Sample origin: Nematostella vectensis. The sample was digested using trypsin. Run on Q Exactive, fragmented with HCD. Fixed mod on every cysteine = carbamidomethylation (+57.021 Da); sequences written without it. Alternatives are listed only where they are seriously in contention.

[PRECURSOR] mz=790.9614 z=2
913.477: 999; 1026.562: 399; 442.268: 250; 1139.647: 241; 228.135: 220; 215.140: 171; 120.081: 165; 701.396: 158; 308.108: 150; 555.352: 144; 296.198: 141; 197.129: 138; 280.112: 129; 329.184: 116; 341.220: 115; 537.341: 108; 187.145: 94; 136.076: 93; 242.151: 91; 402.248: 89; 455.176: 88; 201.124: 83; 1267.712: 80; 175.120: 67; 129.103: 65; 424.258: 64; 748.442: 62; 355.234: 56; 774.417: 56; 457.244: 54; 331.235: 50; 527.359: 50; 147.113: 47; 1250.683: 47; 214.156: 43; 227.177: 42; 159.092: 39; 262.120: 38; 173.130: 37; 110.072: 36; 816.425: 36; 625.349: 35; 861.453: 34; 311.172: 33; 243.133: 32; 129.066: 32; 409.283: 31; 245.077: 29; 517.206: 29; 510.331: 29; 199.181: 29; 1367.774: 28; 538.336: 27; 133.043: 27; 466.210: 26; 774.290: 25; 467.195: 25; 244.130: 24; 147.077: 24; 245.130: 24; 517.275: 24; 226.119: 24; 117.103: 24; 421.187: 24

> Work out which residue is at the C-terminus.
R = arginine.

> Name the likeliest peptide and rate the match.
* ITVQILPDALDNIR [99%]

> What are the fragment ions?
175.120 y(1) | 402.248 y(3) | 517.275 y(4) | 701.396 y(6) | 816.425 y(7) | 913.477 y(8) | 457.244 y(8)^2+ | 1026.562 y(9) | 1139.647 y(10) | 1267.712 y(11) | 215.140 b(2) | 442.268 b(4) | 555.352 b(5) | 1250.683 y(11)-NH3 | 625.349 y(11)-H2O^2+ | 197.129 b(2)-H2O | 296.198 b(3)-H2O | 424.258 b(4)-H2O | 537.341 b(5)-H2O | 187.145 a(2) | 527.359 a(5) | 173.130 TV-CO internal | 199.181 IL-CO internal | 201.124 TV internal | 214.156 QI-CO internal | 227.177 IL internal | 228.135 VQ internal | 242.151 QI internal | 311.172 TVQ-H2O internal | 329.184 TVQ internal | 341.220 VQI internal | 355.234 QIL internal

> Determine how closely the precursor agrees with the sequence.
theoretical_mz=790.9540; error=+9.4 ppm.